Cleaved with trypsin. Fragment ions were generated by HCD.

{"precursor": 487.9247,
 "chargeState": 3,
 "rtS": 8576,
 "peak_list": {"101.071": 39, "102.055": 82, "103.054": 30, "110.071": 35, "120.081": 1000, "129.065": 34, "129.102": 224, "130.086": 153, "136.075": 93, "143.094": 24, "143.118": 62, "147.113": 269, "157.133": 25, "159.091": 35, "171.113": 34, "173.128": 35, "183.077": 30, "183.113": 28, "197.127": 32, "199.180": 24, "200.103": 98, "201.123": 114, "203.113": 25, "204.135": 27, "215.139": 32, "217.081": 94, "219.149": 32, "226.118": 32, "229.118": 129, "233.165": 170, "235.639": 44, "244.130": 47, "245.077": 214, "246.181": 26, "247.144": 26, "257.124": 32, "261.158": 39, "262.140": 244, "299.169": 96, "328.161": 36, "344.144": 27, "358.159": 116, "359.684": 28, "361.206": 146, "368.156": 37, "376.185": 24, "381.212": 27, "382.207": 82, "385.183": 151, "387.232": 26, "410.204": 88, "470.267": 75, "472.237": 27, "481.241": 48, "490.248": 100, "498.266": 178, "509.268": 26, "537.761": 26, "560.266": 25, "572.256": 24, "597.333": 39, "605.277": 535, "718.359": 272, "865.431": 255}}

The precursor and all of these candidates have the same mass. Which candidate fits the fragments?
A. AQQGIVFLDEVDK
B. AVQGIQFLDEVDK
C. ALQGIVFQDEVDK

Candidate A, AQQGIVFLDEVDK. For the b and y ions, the match counts are 13 for A, 11 for B and 5 for C.

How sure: 99%
What each peak is: 120.081 (immonium F) | 605.277 (y_5) | 718.359 (y_6) | 147.113 (y_1) | 865.431 (y_7) | 262.140 (y_2) | 129.102 (y_1-H2O) | 245.077 (int(DE)) | 498.266 (b_5) | 233.165 (int(FL-CO)) | 130.086 (y_1-NH3) | 385.183 (b_4) | 361.206 (y_3) | 229.118 (int(LD)) | 358.159 (int(LDE)) | 201.123 (int(LD-CO)) | 490.248 (y_4) | 200.103 (b_2) | 299.169 (int(QGI)) | 217.081 (int(DE-CO)) | 102.055 (immonium E) | 143.118 (int(GI-CO)) | 481.241 (b_5-NH3) | 244.130 (y_2-H2O) | 101.071 (immonium Q) | 597.333 (b_6) | 261.158 (int(FL)) | 368.156 (b_4-NH3) | 328.161 (b_3) | 171.113 (int(GI)) | 219.149 (int(VF-CO)) | 257.124 (int(QQ)) | 183.077 (b_2-NH3) | 359.684 (y_6 2+) | 344.144 (int(DEV)) | 472.237 (y_4-H2O) | 247.144 (int(VF)) | 376.185 (int(FLD))